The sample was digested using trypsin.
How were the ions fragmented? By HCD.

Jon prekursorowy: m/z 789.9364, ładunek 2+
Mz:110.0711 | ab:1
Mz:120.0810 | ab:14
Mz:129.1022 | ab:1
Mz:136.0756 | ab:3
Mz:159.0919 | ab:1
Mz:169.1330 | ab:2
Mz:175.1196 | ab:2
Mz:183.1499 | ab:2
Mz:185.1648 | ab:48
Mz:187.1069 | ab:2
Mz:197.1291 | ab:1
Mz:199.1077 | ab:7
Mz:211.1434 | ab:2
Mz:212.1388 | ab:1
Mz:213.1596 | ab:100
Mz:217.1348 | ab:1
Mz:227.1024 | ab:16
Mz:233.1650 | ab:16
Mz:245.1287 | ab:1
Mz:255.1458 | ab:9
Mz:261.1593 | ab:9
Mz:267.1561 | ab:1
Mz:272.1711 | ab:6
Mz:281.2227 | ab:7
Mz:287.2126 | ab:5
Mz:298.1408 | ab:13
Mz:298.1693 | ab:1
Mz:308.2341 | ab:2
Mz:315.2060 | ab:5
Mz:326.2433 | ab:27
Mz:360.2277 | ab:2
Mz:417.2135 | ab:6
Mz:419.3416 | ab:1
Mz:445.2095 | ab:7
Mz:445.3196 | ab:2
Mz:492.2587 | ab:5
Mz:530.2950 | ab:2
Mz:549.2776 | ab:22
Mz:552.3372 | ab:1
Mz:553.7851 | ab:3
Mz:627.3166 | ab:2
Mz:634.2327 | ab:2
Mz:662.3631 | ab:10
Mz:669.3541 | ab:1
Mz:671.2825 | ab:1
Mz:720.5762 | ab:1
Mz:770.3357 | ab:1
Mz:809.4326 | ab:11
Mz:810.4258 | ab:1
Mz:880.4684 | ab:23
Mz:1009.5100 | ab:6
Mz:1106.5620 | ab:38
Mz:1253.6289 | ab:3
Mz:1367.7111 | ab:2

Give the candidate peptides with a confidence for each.
LVLFPEAFIGGYPR (high, 99%)

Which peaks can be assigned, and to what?
213.1596,b2
185.1648,a2
1106.5620,y10
326.2433,b3
880.4684,y8
549.2776,y5
233.1650,internal LF-CO
227.1024,internal PE
120.0810,F immonium
298.1408,internal PEA
809.4326,y7
662.3631,y6
261.1593,internal LF
255.1458,y2-NH3
199.1077,internal PE-CO
445.2095,internal FPEA
1009.5100,y9
272.1711,y2
492.2587,y4
553.7851,y10²⁺
1253.6289,y11
136.0756,Y immonium
360.2277,internal VLF
627.3166,y11²⁺
175.1196,y1
308.2341,b3-H2O
245.1287,internal FP
217.1348,internal FP-CO

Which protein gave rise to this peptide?
Nitrilase 3 (NIT3, P46010), residues 60 to 73 (not unique: other genes encoding it, 4).